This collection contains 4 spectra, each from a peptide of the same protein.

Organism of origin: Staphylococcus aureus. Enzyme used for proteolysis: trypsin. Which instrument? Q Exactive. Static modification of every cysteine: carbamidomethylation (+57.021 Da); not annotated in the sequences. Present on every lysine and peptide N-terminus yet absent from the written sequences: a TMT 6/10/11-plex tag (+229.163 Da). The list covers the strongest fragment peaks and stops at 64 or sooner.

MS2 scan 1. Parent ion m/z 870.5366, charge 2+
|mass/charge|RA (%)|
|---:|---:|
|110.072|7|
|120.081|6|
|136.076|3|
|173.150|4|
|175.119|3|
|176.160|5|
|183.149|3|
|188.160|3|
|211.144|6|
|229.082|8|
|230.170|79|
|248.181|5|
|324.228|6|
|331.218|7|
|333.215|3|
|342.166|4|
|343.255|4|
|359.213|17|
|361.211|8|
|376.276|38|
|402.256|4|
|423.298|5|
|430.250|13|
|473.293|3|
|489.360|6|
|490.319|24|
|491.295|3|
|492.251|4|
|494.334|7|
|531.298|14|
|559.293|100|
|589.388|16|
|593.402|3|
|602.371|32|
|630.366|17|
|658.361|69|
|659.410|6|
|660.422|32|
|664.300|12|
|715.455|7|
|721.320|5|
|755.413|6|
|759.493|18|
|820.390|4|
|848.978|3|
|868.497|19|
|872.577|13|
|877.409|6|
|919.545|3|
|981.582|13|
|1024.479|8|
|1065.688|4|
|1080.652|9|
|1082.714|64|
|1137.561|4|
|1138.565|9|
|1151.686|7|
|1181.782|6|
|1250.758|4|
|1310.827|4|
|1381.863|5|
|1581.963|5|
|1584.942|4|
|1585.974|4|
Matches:
1) EAEVPIIVAVNK (prob. 0.99)
Peak labels: y1 = 376.276, y2 = 490.319, y3 = 589.388, y4 = 660.422, y5 = 759.493, y6 = 872.577, y8 = 1082.714, y9 = 1181.782, y10 = 1310.827, y11 = 1381.863, b1 = 359.213, b2 = 430.250, b3 = 559.293, b4 = 658.361, b5 = 755.413, b6 = 868.497, b7 = 981.582, b8 = 1080.652, b9 = 1151.686, b10 = 1250.758, y2-NH3 = 473.293, y8-NH3 = 1065.688, a1 = 331.218, a2 = 402.256, a3 = 531.298, a4 = 630.366, PI-CO internal = 183.149, PI internal = 211.144, PII internal = 324.228, VPII internal = 423.298, PIIVA internal = 494.334, PIIVAV internal = 593.402, whole tag = 230.170

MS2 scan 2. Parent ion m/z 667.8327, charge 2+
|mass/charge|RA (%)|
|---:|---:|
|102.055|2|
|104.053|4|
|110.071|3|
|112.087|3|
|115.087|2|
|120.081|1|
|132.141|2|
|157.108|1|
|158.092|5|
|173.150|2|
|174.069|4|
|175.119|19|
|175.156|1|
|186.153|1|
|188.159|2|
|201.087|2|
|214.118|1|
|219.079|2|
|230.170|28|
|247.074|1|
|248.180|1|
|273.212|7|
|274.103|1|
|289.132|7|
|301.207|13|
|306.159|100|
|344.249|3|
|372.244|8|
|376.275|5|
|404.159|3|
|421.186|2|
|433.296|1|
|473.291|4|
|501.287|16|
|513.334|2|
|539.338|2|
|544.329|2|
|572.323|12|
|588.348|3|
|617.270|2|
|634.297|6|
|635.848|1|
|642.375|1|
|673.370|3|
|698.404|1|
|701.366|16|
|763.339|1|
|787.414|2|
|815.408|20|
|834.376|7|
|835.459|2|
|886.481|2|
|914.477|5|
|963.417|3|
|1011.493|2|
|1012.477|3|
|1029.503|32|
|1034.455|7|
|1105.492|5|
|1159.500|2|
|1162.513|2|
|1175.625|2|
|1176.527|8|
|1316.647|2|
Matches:
1) AAEAENVDMR (prob. 0.99)
Peak labels: y1 = 175.119, y2 = 306.159, y3 = 421.186, y5 = 634.297, y6 = 763.339, y7 = 834.376, y8 = 963.417, y9 = 1034.455, b1 = 301.207, b2 = 372.244, b3 = 501.287, b4 = 572.323, b5 = 701.366, b6 = 815.408, b7 = 914.477, b8 = 1029.503, y1-H2O = 157.108, y1-NH3 = 158.092, y2-NH3 = 289.132, y3-NH3 = 404.159, y5-NH3 = 617.270, b8-H2O = 1011.493, b8-NH3 = 1012.477, a1 = 273.212, a2 = 344.249, a3 = 473.291, a4 = 544.329, a5 = 673.370, a6 = 787.414, a7 = 886.481, AE internal = 201.087, NV internal = 214.118, DM-CO internal = 219.079, DM internal = 247.074, imm E = 102.055, imm M = 104.053, imm R-NH3 = 112.087, whole tag = 230.170

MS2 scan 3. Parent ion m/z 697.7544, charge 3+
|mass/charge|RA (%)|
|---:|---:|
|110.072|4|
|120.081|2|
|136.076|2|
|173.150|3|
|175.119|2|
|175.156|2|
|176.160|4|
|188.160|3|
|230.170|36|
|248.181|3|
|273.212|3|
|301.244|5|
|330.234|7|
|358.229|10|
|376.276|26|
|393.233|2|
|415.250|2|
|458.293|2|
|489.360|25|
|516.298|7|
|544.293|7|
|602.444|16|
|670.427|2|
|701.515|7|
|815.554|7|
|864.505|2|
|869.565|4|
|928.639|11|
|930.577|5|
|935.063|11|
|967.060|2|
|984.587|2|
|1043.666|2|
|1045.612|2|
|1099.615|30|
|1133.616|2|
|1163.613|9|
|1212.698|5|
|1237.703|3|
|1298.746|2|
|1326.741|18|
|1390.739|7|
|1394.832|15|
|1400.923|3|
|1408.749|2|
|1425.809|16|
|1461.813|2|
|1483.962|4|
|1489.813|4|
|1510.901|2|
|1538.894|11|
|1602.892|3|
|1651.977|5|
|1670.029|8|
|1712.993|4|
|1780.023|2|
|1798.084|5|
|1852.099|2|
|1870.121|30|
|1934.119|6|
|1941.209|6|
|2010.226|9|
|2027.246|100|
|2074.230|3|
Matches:
1) QGEM(ox)KDLNVIIK (prob. 0.99)
Peak labels: y1 = 376.276, y2 = 489.360, y3 = 602.444, y4 = 701.515, y5 = 815.554, y6 = 928.639, y7 = 1043.666, y8 = 1400.923, b1 = 358.229, b2 = 415.250, b3 = 544.293, b6 = 1163.613, b8 = 1390.739, b9 = 1489.813, b10 = 1602.892, y9-CH4SO = 1483.962, y11-CH4SO = 1670.029, b5-CH4SO = 984.587, b6-CH4SO = 1099.615, b7-CH4SO = 1212.698, b8-CH4SO = 1326.741, b9-CH4SO = 1425.809, b10-CH4SO = 1538.894, b11-CH4SO = 1651.977, a1 = 330.234, a3 = 516.298, a9 = 1461.813, whole tag = 230.170

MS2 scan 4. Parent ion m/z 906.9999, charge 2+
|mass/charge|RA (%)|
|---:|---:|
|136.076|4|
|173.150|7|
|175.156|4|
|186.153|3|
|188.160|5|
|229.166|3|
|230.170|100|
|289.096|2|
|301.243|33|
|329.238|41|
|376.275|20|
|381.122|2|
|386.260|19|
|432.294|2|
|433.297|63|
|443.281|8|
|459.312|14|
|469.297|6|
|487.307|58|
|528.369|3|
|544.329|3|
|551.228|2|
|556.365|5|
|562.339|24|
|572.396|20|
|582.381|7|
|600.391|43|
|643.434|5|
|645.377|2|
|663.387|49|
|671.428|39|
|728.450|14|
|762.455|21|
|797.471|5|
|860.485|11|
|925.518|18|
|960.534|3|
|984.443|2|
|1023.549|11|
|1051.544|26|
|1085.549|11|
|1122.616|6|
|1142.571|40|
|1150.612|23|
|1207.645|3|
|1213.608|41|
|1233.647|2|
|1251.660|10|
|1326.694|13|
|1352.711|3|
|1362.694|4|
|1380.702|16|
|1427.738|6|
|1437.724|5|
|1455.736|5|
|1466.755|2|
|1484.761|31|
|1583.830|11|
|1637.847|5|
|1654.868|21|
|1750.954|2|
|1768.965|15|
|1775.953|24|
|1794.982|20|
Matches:
1) VGTIAGCYVTEGK (prob. 0.99)
Peak labels: y1 = 376.275, y2 = 433.297, y3 = 562.339, y4 = 663.387, y5 = 762.455, y6 = 925.518, y7 = 1085.549, y8 = 1142.571, y9 = 1213.608, y10 = 1326.694, y11 = 1427.738, y12 = 1484.761, b1 = 329.238, b2 = 386.260, b3 = 487.307, b4 = 600.391, b5 = 671.428, b6 = 728.450, b8 = 1051.544, b9 = 1150.612, b10 = 1251.660, b11 = 1380.702, b12 = 1437.724, y3-H2O = 544.329, y4-H2O = 645.377, y12-H2O = 1466.755, b3-H2O = 469.297, b4-H2O = 582.381, b10-H2O = 1233.647, b11-H2O = 1362.694, a1 = 301.243, a3 = 459.312, a4 = 572.396, a5 = 643.434, a8 = 1023.549, a9 = 1122.616, a11 = 1352.711, AGC internal = 289.096, GCY internal = 381.122, imm Y = 136.076, whole tag = 230.170

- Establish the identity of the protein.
  Translation initiation factor IF-2 (infB, P65133).

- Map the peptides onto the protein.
  EAEVPIIVAVNK (306-317), QGEMKDLNVIIK (501-512), AAEAENVDMR (575-584), VGTIAGCYVTEGK (627-639).

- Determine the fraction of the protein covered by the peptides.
  47 of 705 residues; coverage 7%.